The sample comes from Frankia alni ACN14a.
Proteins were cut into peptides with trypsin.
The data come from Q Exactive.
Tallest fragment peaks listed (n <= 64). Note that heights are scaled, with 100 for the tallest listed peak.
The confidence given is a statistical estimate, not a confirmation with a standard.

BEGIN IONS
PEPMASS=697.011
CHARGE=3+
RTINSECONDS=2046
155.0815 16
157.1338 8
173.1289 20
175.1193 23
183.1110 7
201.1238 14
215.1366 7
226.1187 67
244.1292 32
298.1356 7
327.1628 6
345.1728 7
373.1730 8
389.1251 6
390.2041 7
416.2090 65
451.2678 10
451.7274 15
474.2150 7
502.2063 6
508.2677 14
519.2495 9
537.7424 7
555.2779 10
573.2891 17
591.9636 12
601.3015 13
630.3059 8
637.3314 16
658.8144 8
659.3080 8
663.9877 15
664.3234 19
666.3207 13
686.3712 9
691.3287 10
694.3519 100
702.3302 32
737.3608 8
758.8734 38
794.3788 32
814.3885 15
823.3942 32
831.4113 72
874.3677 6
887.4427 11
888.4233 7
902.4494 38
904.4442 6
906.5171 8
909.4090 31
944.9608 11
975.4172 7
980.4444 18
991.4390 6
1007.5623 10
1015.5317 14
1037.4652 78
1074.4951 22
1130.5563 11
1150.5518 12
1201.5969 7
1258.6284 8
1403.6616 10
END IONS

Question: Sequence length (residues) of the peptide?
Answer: It contains 19 residues.

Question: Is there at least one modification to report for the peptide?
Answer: No modification to report.

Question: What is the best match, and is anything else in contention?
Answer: {"VTDKELSDADLAHGGELYR": "99%"}

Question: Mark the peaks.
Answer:
175.1193,y1
451.2678,y3
637.3314,y5
694.3519,y6
831.4113,y7
416.2090,y7++
902.4494,y8
451.7274,y8++
1015.5317,y9
508.2677,y9++
1130.5563,y10
1201.5969,y11
601.3015,y11++
658.8144,y12++
1403.6616,y13
702.3302,y13++
758.8734,y14++
823.3942,y15++
887.4427,y16++
591.9636,y16+++
944.9608,y17++
630.3059,y17+++
663.9877,y18+++
201.1238,b2
573.2891,b5
686.3712,b6
888.4233,b8
1074.4951,b10
1258.6284,b12
814.3885,y7-NH3
183.1110,b2-H2O
555.2779,b5-H2O
173.1289,a2
691.3287,p-NH3+++
373.1730,DKE internal
664.3234,y18+++ isotope
Another precursor seems to contribute: ATALGADGAFESGAR, charge 2, m/z 697.34; its peaks: b3 244.1292, y5 519.2495, y6 666.3207, y7 737.3608, y8 794.3788, y9 909.4090, y10 980.4444, y11 1037.4652, y12 1150.5518